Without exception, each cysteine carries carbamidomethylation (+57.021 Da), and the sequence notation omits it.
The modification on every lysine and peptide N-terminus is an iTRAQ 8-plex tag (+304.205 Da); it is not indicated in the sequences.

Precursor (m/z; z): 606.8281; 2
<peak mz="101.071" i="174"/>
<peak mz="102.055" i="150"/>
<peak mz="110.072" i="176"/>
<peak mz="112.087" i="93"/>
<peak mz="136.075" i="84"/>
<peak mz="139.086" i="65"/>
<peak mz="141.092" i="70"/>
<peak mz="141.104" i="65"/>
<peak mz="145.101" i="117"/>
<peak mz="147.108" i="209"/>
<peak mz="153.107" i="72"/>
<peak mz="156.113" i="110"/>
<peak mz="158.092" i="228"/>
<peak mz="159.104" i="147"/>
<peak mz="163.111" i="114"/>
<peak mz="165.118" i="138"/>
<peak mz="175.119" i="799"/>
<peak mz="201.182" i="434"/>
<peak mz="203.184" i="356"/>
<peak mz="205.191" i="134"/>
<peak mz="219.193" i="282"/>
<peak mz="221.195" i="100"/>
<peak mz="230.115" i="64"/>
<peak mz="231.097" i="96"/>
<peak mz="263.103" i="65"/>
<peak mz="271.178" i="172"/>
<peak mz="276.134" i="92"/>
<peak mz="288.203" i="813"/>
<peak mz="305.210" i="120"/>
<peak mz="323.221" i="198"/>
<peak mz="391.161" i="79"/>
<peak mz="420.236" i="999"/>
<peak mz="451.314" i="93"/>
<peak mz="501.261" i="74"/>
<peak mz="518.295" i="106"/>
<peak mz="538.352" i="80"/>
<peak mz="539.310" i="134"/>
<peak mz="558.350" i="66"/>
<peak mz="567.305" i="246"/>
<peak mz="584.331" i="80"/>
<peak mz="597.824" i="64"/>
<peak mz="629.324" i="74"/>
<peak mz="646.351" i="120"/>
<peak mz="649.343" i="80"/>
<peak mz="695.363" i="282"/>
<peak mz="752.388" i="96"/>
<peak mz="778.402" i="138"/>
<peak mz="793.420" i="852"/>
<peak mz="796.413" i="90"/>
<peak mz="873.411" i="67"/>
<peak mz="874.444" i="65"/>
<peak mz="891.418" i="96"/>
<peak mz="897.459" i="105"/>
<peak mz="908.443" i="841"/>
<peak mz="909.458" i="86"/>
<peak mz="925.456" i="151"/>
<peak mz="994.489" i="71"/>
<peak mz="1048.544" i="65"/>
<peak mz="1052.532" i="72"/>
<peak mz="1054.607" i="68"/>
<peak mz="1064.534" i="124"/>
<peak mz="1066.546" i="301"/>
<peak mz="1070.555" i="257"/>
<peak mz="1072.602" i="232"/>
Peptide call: DFQTELR (confident, 99%)
Molecular formula: C46[13C]7H85N14[15N]O17; Monoisotopic mass: 1211.6453 Da; Precursor error: -3.0 ppm; Bond coverage: 6 of 6; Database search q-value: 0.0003; Residues whose order the peaks leave open: none
Annotation: 101.071 -> Q immonium, 102.055 -> E immonium, 112.087 -> R-NH3 immonium, 158.092 -> y1-NH3, 175.119 -> y1, 230.115 -> int. QT, 231.097 -> int. TE, 271.178 -> y2-NH3, 276.134 -> int. FQ, 288.203 -> y2, 305.210 -> cleaved tag, 420.236 -> b1, 501.261 -> y4-NH3, 518.295 -> y4, 539.310 -> a2, 567.305 -> b2, 597.824 -> precursor-H2O^2+, 629.324 -> y5-NH3, 646.351 -> y5, 695.363 -> b3, 778.402 -> b4-H2O, 793.420 -> y6, 796.413 -> b4, 897.459 -> a5, 925.456 -> b5

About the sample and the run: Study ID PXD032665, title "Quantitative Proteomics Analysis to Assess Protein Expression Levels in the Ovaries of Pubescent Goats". Taxon: Capra hircus. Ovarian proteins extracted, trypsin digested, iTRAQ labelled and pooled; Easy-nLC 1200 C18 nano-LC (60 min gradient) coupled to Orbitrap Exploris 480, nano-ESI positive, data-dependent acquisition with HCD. The protein sample was treated with trypsin for digestion.